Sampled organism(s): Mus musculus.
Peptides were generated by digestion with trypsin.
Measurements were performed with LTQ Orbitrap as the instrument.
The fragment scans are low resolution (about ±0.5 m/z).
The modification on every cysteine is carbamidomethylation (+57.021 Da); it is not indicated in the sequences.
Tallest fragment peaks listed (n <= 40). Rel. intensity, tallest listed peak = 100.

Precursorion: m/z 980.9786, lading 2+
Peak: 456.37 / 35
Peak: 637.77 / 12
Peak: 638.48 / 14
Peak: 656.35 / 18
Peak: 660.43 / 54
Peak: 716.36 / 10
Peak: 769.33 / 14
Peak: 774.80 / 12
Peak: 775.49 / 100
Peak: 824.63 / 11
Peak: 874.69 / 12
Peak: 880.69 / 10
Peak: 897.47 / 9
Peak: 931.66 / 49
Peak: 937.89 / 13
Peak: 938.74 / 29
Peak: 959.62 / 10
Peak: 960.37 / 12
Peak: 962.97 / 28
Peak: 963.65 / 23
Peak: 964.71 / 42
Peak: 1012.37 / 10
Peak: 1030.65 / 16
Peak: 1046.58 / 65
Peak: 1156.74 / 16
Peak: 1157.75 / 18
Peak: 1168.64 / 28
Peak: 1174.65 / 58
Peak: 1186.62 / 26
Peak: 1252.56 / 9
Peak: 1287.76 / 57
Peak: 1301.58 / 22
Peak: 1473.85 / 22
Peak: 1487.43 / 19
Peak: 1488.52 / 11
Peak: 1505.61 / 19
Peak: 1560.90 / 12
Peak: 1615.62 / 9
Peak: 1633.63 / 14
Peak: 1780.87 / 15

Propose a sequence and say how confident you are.
EALSSWLQDGVDGFQFR[+6.0201] (almost certain)

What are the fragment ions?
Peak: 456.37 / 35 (y3+)
Peak: 637.77 / 12 (none)
Peak: 638.48 / 14 (none)
Peak: 656.35 / 18 (b6-H2O+)
Peak: 660.43 / 54 (y5+)
Peak: 716.36 / 10 (none)
Peak: 769.33 / 14 (b7-H2O+)
Peak: 774.80 / 12 (none)
Peak: 775.49 / 100 (y6+)
Peak: 824.63 / 11 (y14++)
Peak: 874.69 / 12 (y7+)
Peak: 880.69 / 10 (none)
Peak: 897.47 / 9 (b8-H2O+)
Peak: 931.66 / 49 (y8+)
Peak: 937.89 / 13 (none)
Peak: 938.74 / 29 (none)
Peak: 959.62 / 10 (none)
Peak: 960.37 / 12 (none)
Peak: 962.97 / 28 (none)
Peak: 963.65 / 23 (none)
Peak: 964.71 / 42 (none)
Peak: 1012.37 / 10 (none)
Peak: 1030.65 / 16 (b9+)
Peak: 1046.58 / 65 (y9+)
Peak: 1156.74 / 16 (none)
Peak: 1157.75 / 18 (none)
Peak: 1168.64 / 28 (b11-H2O+)
Peak: 1174.65 / 58 (y10+)
Peak: 1186.62 / 26 (b11+)
Peak: 1252.56 / 9 (none)
Peak: 1287.76 / 57 (y11+)
Peak: 1301.58 / 22 (b12+)
Peak: 1473.85 / 22 (y12+)
Peak: 1487.43 / 19 (none)
Peak: 1488.52 / 11 (none)
Peak: 1505.61 / 19 (none)
Peak: 1560.90 / 12 (y13+)
Peak: 1615.62 / 9 (none)
Peak: 1633.63 / 14 (none)
Peak: 1780.87 / 15 (b16+)

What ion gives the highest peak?
At m/z 775.49 the ion is y6+, which denotes the last 6 residues (DGFQFR), charge 1+.